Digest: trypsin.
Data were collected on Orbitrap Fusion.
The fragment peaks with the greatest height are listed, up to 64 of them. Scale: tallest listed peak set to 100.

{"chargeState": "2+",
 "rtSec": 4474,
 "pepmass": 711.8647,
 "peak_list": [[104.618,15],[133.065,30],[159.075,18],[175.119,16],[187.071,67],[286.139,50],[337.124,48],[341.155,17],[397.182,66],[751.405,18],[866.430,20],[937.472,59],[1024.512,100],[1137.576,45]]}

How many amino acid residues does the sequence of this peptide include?
Residues: 13.

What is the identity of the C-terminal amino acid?
Arginine, R.

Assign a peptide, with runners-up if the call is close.
GEVISADSVQVYR
How sure: 0.99

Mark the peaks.
175.12	y1
751.41	y6
866.43	y7
937.47	y8
1024.51	y9
1137.58	y10
187.07	b2
286.14	b3
159.08	a2

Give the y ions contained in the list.
y1, y6, y7, y8, y9 and y10.

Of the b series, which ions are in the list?
b2 and b3.